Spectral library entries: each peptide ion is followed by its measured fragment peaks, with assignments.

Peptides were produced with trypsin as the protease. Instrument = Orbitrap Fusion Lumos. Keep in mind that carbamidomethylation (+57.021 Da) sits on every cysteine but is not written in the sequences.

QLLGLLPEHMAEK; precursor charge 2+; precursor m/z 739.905
101.0710|5 = a1 / 110.0710|6 = H immonium / 129.0658|3 / 129.1019|4 = y1-H2O / 130.0860|3 = y1-NH3 / 147.1126|4 = y1
169.1334|3 / 178.2008|6 / 196.1442|15 / 197.1284|19 / 214.1546|41 = a2 / 217.1367|3
224.1385|12 = b2-H2O / 225.1228|4 = b2-NH3 / 242.1493|22 = b2 / 258.1441|3 = y2-H2O / 269.1065|3 = int. HM / 284.1972|9 = int. LLG
288.2039|3 / 299.1710|5 / 310.2122|4 / 337.2242|4 = b3-H2O / 338.2057|24 = b3-NH3 / 347.1924|4 = y3
355.2327|11 = b3 / 364.1607|11 = y6-NH3²⁺ / 369.2869|3 / 394.2463|5 = b4-H2O / 395.2275|37 = b4-NH3 / 412.2526|5 = b4
421.1967|4 = y7²⁺ / 426.1448|5 / 469.1875|3 = int. EHMA / 478.2335|12 = y4 / 480.3186|8 / 492.2825|3 = b9-H2O²⁺
495.1976|8 = int. PEHM / 497.1873|3 / 507.3271|6 = b5-H2O / 508.3169|5 = b5-NH3 / 525.3401|4 = b5 / 566.2371|13 = int. PEHMA
615.2897|23 = y5 / 620.4102|5 = b6-H2O / 695.2733|18 / 712.3929|4 / 722.3758|3 / 744.3348|4 = y6
778.3904|6 / 808.3646|4 / 823.3729|7 = y7-H2O / 841.3848|100 = y7 / 849.4284|4 / 891.4653|4
936.4502|3 = y8-H2O / 954.4678|33 = y8 / 983.5599|3 = b9-H2O / 1067.5447|7 = y9 / 1106.5638|3 = y10-H2O / 1124.5750|35 = y10
1203.4995|4 / 1237.6526|12 = y11 / 1238.6652|18 = y11 iso1 / 1460.7927|14
How sure: almost certain

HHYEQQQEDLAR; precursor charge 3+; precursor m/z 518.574
101.0708|22 = Q immonium / 102.0549|8 = E immonium / 110.0711|22 = H immonium / 129.1021|19 / 130.0862|12 / 136.0756|18 = Y immonium
147.1126|24 / 175.1187|23 = y1 / 199.1802|74 / 227.1751|26 / 240.0972|14 / 246.1556|18 = y2
258.0989|20 / 266.1608|18 / 275.1246|61 = b2 / 276.1556|10 / 284.1714|37 / 356.6611|9
359.2393|43 = y3 / 373.7000|10 / 374.2081|8 / 397.2544|12 / 420.1770|34 = b3-H2O / 438.1874|19 = b3
458.1691|16 / 474.2664|49 = y4 / 527.2278|16 / 534.3135|15 / 539.2349|17 = a4 / 567.2302|51 = b4
584.2570|16 / 585.2986|11 = y5-H2O / 603.3087|73 = y5 / 612.3176|10 / 640.3113|25 / 645.3483|9
663.3567|26 / 664.2725|9 / 667.2939|14 = a5 / 677.2766|17 = b5-H2O / 695.2876|63 = b5 / 713.3613|9 = y6-H2O
714.3431|27 = y6-NH3 / 728.3850|10 / 731.3680|51 = y6 / 746.3934|58 / 753.3965|14 / 777.3719|8
788.3098|12 / 792.3806|22 / 806.3182|15 = b6-NH3 / 810.3916|100 / 823.3403|23 = b6 / 842.4014|14 = y7-NH3
859.4736|49 / 890.4542|10 / 905.4666|21 / 908.4645|11 / 923.4756|100 / 954.5520|8
972.5616|36 / 1018.5573|12 / 1036.5608|78 / 1484.6169|11
How sure: almost certain

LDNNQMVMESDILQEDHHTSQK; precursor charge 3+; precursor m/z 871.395
110.0710|19 = H immonium / 133.0429|44 / 136.0753|11 / 147.1123|11 = y1 / 175.1189|11 / 201.1228|15 = a2
203.1212|21 / 204.1340|11 / 215.1385|38 / 229.1178|17 = b2 / 231.1161|15 / 261.0897|12
275.0801|35 / 306.1558|18 / 324.1655|54 / 346.1167|40 / 355.2082|72 / 362.2006|17 = y3
385.1524|24 / 419.2060|100 / 423.2406|19 / 438.1227|13 / 449.2376|17 / 463.1498|31 = int. MESD
463.2530|19 = y4 / 472.1859|13 / 499.1964|14 / 551.2133|12 / 559.3484|11 / 568.2370|12 = b5-NH3
570.2311|65 / 588.2402|27 / 600.3110|29 = y5 / 648.2783|33 / 697.3578|20 / 737.3675|37 = y6
761.3586|31 / 826.4026|18 / 852.3903|26 = y7 / 890.3975|28 = y15-H2O²⁺ / 927.4515|60 / 963.4081|12
981.4348|28 = y8 / 991.4453|65 / 1074.4579|11 / 1087.5403|31 / 1090.5107|90 / 1092.4771|19 = y9-NH3
1109.4979|34 = y9 / 1154.5092|58 / 1161.5544|28 / 1222.5778|51 = y10 / 1225.5483|17 / 1275.5958|32
1318.6793|34 / 1335.6514|16 = y11 / 1339.5927|11 / 1648.7557|15 = y14-H2O / 1666.7744|22 = y14 / 1780.8083|16 = y15-NH3
1797.8022|58 = y15 / 1878.8582|14 = y16-H2O / 1896.8687|36 = y16 / 2027.9019|23 = y17
How sure: almost certain

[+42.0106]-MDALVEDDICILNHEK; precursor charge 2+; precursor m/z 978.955
110.0706|1 = H immonium / 146.0634|6 = a1 / 159.0755|2 = int. DA-CO / 174.0580|12 = b1 / 178.1871|2 / 185.1285|1 = int. AL
185.1637|2 / 187.0704|3 = int. DA / 201.1221|1 = int. VE-CO / 229.1170|3 = int. VE / 249.0977|2 = int. HE-H2O / 252.1085|4 = int. NH
258.1422|1 = y2-H2O / 267.1079|3 = int. HE / 274.1201|1 = int. IC / 276.1534|3 = y2 / 289.0844|57 = b2 / 300.1546|4 = int. DAL
332.1268|19 = a3 / 360.1215|100 = b3 / 364.1252|1 / 365.1944|2 = int. LNH / 381.1495|2 = int. NHE / 387.2065|2 = int. ICI
413.2146|12 = y3 / 455.1897|2 = b4-H2O / 459.1733|2 = int. VEDD / 473.2064|31 = b4 / 492.2263|1 / 493.2041|1
494.2390|2 = int. LNHE / 510.2287|6 = y4-NH3 / 527.2567|16 = y4 / 544.2546|1 / 572.2697|8 = b5 / 615.2104|2
623.3177|3 = y5-NH3 / 633.2165|1 / 640.3372|11 = y5 / 730.3528|1 / 746.3041|2 / 753.4265|4 = y6
845.3632|2 / 880.4386|2 / 896.4346|4 = y7-NH3 / 913.4557|12 = y7 / 981.4557|2 / 1009.5200|2 = y8-NH3
1026.5496|6 = y8 / 1027.5375|2 / 1110.4918|3 / 1124.5244|2 = y9-NH3 / 1141.5729|4 = y9 / 1209.5624|2
1239.5663|3 = y10-NH3 / 1256.5861|9 = y10 / 1338.5781|2 / 1350.6100|2 / 1367.6321|12 = y11-H2O / 1385.6407|19 = y11
1466.7330|2 / 1467.6917|2 = y12-NH3 / 1484.7039|15 = y12 / 1808.9476|1
How sure: almost certain

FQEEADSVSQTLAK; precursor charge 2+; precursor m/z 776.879
120.0807|100 = F immonium / 129.1024|4 = y1-H2O / 147.1128|6 = y1 / 155.0814|14 / 165.1020|54 / 175.1188|11
199.1802|26 / 216.0974|4 = int. SQ / 218.1494|11 = y2 / 227.1745|5 / 231.1146|6 / 241.0815|8
242.0814|8 / 248.1393|5 = a2 / 258.1079|6 = int. QE / 259.1096|24 = b2-NH3 / 276.1340|56 = b2 / 299.1344|4 = int. SQT-H2O
302.1492|8 / 314.1497|7 / 317.1458|5 = int. SQT / 331.2333|8 = y3 / 357.1924|4 / 370.1240|6
385.1883|8 / 388.1480|6 = b3-NH3 / 402.2119|8 / 405.1761|15 = b3 / 423.2346|29 / 432.2813|17 = y4
560.3400|8 = y5 / 595.2923|6 / 647.3711|36 = y6 / 652.3040|42 / 654.2930|8 / 746.4423|9 = y7
763.3380|10 / 780.3607|14 / 833.4759|25 = y8 / 924.3730|4 / 940.3912|7 / 941.3951|18
948.4991|27 = y9 / 1006.4036|8 / 1019.5333|31 = y10 / 1024.4304|5 / 1052.4275|4 / 1079.4858|5
1119.4816|4 / 1137.5100|12 / 1148.5764|22 = y11 / 1153.4760|4 / 1170.4941|5 / 1171.5006|40
1216.5446|5 / 1228.5217|36 / 1234.5645|84 / 1259.6064|11 = y12-H2O / 1277.6196|41 = y12 / 1297.5812|5
1308.5530|9 / 1325.5732|93 / 1387.6670|9 = y13-H2O / 1410.6746|8
How sure: almost certain

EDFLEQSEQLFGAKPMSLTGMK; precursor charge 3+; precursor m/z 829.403
101.0704|7 = Q immonium / 102.0544|7 = a1 / 120.0806|78 = F immonium / 129.0655|6 = int. GA / 129.1020|27 = y1-H2O / 147.1124|9 = y1
173.1289|5 / 181.0602|7 / 199.0720|14 / 217.0810|15 = a2 / 227.0659|21 = b2-H2O / 233.1645|19 = int. FL-CO
235.1068|7 / 240.0980|9 = int. EQ-H2O / 243.1335|11 = int. LE / 245.0761|63 = b2 / 258.1076|13 = int. EQ / 261.1584|8 = int. FL
309.1183|5 / 310.1028|4 / 327.1286|18 = int. EQS-H2O / 335.1745|10 = y3 / 345.1389|36 = int. EQS / 353.1820|5 = int. LEQ-H2O
369.2240|5 / 371.1904|7 = int. LEQ / 374.1340|19 = b3-H2O / 389.2180|5 = int. QLF / 392.1442|40 = b3 / 436.2221|14 = y4
438.1628|7 / 440.2105|7 / 455.1871|5 / 456.1721|14 / 458.2236|8 = int. LEQS / 459.2218|10
487.2186|6 = b4-H2O / 549.3033|5 = y5 / 569.2625|6 / 587.2850|8 = int. PMSLTG / 636.3359|12 = y6 / 697.3211|7
715.3594|5 / 716.3335|5 / 846.4231|8 = y8-H2O / 864.4300|100 = y8 / 975.4874|5 = y9-NH3 / 990.4944|5
992.5178|31 = y9 / 1063.5597|8 = y10 / 1120.5792|71 = y11 / 1267.6527|71 = y12 / 1380.7291|11 = y13 / 1381.7441|12 = y13 iso1
1491.7581|9 = y14-NH3 / 1508.7933|15 = y14 / 1637.8412|8 = y15 / 1724.8723|41 = y16 / 1835.8950|33 = y17-NH3 / 1852.9258|21 = y17
1946.9303|15 / 1963.9559|22 = y18-H2O / 1981.9677|32 = y18 / 2096.0457|10
How sure: almost certain